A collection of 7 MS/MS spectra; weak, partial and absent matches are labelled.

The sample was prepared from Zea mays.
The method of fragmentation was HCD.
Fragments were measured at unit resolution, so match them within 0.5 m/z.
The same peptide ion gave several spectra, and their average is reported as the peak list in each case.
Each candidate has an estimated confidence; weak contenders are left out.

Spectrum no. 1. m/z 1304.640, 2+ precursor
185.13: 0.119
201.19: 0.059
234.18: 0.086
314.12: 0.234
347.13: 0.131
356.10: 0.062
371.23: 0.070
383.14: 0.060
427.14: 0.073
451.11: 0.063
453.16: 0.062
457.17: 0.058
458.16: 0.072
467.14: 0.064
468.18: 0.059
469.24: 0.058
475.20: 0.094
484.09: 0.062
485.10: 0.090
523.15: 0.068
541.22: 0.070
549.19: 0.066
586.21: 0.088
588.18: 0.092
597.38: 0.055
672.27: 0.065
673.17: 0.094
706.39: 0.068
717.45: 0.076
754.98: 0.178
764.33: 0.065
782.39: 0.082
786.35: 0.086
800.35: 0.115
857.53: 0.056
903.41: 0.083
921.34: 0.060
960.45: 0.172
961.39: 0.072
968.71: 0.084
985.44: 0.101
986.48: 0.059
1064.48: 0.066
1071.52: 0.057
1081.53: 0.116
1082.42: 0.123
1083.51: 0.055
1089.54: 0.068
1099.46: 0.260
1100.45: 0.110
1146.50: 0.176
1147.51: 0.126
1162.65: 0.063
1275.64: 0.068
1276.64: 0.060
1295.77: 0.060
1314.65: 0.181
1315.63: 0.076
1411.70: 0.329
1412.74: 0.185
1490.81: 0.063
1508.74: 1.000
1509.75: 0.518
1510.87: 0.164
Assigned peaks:
185.13: b2
234.18: y2
314.12: b3
347.13: y3
427.14: b4
457.17: y4-H2O
458.16: y4-NH3
475.20: y4
588.18: y5
597.38: b6-H2O
672.27: b7
706.39: y14++
717.45: y6
754.98: y15++
782.39: b9-H2O
800.35: b9
857.53: b10
903.41: y8
960.45: y9
961.39: y9 M+1
985.44: b11
986.48: b11 M+1
1071.52: y10-H2O
1082.42: b12-H2O
1089.54: y10
1100.45: b12
1146.50: y11
1147.51: y11 M+1
1295.77: precursor-H2O++
1314.65: y13
1315.63: y13 M+1
1411.70: y14
1412.74: y14 M+1
1490.81: y15-H2O
1508.74: y15
1509.75: y15 M+1
Potential peptides:
1. LAELSTGGAGQN(+0.98)PPPAGEGGEELQLSK 0.70
2. LAELSTGGAGQ(+0.98)NPPPAGEGGEELQLSK 0.30

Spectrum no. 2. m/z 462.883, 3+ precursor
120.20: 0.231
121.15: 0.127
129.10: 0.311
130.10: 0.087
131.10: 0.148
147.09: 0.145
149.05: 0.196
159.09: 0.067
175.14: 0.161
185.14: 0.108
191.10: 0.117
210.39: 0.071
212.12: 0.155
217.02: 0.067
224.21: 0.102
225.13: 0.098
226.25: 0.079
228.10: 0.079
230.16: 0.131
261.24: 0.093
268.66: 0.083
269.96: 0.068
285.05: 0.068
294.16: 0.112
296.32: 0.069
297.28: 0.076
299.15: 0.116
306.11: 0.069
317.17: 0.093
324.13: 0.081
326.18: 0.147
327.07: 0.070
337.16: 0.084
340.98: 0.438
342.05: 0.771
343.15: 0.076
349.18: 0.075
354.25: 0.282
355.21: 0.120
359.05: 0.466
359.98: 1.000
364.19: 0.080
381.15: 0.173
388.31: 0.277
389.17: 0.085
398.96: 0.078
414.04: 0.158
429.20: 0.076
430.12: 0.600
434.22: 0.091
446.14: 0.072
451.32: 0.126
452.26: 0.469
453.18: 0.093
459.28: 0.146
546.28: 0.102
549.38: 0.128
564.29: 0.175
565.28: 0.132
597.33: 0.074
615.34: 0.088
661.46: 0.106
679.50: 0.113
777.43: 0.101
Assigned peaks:
129.10: y1-H2O
147.09: y1
228.10: b2
294.16: y2
354.25: b4-H3PO4 or y7-H2O++
364.19: y3-NH3
381.15: y3
430.12: precursor-H3PO4+++
434.22: b4-H2O or y4-H2O
451.32: b5-H3PO4
452.26: y4 or b4
459.28: b9-H2O++ or y9-H2O++
549.38: b5
564.29: b6-H3PO4
679.50: b7-H3PO4
777.43: b7
Potential peptides:
1. KVS(+79.97)GPLDSAASM(+15.99)K 0.70
2. KVSGPLDS(+79.97)AASM(+15.99)K 0.30

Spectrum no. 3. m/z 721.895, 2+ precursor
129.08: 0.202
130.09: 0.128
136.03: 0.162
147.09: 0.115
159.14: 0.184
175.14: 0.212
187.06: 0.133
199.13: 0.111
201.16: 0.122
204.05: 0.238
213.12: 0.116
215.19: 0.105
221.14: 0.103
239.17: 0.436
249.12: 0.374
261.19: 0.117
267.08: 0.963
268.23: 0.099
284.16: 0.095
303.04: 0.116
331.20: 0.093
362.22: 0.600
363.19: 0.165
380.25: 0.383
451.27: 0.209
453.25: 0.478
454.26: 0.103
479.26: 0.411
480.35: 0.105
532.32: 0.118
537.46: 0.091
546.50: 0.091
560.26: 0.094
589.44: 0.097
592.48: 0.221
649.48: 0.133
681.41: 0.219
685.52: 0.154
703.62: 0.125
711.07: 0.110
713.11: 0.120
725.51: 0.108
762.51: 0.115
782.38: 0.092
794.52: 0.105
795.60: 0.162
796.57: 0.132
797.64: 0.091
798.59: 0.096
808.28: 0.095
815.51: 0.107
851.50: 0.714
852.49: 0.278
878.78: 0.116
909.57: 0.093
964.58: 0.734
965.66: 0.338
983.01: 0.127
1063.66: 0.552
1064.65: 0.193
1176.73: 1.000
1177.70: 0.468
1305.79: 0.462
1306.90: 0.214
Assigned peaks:
175.14: y1
239.17: a2
249.12: b2-H2O
267.08: b2
362.22: b3-H2O
363.19: b3-H2O M+1
380.25: b3
451.27: a4
453.25: y3
454.26: y3 M+1
479.26: b4
480.35: b4 M+1
532.32: y9++
592.48: b5
649.48: b6
681.41: y5
713.11: precursor-H2O++
762.51: b7
794.52: y6
851.50: y7
852.49: y7 M+1
964.58: y8
965.66: y8 M+1
1063.66: y9
1064.65: y9 M+1
1176.73: y10
1177.70: y10 M+1
1305.79: y11
1306.90: y11 M+1
Potential peptides:
1. HELVLGIIDFMR 0.99

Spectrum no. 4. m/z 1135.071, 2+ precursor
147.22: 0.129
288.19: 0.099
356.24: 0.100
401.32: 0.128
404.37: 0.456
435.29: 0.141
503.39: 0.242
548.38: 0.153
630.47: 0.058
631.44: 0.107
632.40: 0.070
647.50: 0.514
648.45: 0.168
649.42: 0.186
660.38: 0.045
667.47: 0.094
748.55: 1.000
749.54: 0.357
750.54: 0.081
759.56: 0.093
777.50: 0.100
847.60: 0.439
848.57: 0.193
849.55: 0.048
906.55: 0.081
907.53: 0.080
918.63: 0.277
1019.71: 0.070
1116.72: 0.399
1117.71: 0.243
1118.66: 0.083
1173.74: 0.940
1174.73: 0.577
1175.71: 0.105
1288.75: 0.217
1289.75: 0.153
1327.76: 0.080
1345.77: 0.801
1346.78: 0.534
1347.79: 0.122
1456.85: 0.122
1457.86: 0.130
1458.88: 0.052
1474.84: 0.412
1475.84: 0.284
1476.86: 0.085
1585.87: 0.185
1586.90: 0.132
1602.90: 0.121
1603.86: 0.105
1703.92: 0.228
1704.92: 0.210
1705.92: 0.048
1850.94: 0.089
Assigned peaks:
147.22: y1
401.32: b4-H2O
404.37: y4
503.39: y5
548.38: b5-H2O
630.47: y7-NH3
647.50: y7
648.45: y7 M+1
649.42: b6-H2O
667.47: b6
748.55: y8
749.54: y8 M+1
777.50: b7-H2O
847.60: y9
848.57: y9 M+1
906.55: b8-H2O
918.63: y10
1019.71: y11
1116.72: y12
1117.71: y12 M+1
1173.74: y13
1174.73: y13 M+1
1288.75: y14
1289.75: y14 M+1
1327.76: y15-H2O
1345.77: y15
1346.78: y15 M+1
1456.85: y16-H2O
1457.86: y16-NH3
1458.88: y16-NH3 M+1
1474.84: y16
1475.84: y16 M+1
1585.87: y17-NH3
1586.90: y17-NH3 M+1
1602.90: y17
1603.86: y17 M+1
1703.92: y18
1704.92: y18 M+1
1850.94: y19
Potential peptides:
1. GTIFFTQEGDGPTAVTGSVSGLK 0.99
Source protein: Superoxide dismutase [Cu-Zn] 4AP (SODCC.2, P23346)

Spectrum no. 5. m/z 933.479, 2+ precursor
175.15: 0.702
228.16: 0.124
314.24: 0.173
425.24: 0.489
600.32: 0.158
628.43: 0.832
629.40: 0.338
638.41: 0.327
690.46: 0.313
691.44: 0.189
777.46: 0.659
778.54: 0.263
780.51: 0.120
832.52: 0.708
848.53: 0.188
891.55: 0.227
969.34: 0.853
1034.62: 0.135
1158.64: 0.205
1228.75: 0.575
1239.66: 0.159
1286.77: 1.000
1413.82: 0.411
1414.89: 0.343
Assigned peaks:
175.15: y1
628.43: y5
629.40: y5 M+1
638.41: b6
780.51: b15-H2O++
832.52: y7
848.53: b8
1034.62: b10
1228.75: y11
1413.82: y13
1414.89: y13 M+1
Potential peptides:
1. ISDHQGPLSVGFPIENR 0.90

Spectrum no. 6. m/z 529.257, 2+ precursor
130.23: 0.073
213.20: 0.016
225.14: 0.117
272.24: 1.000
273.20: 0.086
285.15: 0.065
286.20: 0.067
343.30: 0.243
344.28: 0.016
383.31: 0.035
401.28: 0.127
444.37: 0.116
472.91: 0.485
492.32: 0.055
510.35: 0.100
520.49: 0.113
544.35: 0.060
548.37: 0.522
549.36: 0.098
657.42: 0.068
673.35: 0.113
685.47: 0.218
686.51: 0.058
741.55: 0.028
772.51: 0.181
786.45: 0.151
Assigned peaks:
272.24: y2
286.20: b3
343.30: y5++
383.31: y3-H2O
401.28: y3
444.37: y7++
472.91: y8++
492.32: b5-H2O
510.35: b5
520.49: precursor-H2O++
548.37: y4
549.36: y4 M+1
657.42: b6
685.47: y5
686.51: y5 M+1
772.51: y6
786.45: b7
Potential peptides:
1. IGDSHFEPR 0.99

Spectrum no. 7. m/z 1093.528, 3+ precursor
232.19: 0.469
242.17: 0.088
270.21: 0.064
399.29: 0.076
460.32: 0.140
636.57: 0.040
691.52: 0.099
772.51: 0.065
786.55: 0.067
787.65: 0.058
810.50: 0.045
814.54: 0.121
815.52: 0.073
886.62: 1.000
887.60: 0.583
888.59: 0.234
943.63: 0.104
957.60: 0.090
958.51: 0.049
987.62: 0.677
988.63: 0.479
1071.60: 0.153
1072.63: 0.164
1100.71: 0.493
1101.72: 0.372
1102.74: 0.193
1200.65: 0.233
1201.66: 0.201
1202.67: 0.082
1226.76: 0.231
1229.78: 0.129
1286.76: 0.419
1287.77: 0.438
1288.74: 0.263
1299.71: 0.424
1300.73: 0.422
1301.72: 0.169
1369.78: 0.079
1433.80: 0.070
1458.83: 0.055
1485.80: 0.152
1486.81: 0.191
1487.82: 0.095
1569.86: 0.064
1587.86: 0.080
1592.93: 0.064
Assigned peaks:
232.19: y2
460.32: y4
772.51: y7-NH3
786.55: a7
814.54: b7
815.52: b7 M+1
886.62: y8
887.60: y8 M+1
987.62: y9
988.63: y9 M+1
1071.60: b10
1100.71: y10
1101.72: y10 M+1
1200.65: b11
1201.66: b11 M+1
1229.78: y11
1286.76: y12
1299.71: b12
1300.73: b12 M+1
1433.80: y13
1485.80: b13
1569.86: b14-NH3
Potential peptides:
1. ISLSEFHAADEVWTTGTM(+15.99)GEITPVVMIDGR 0.85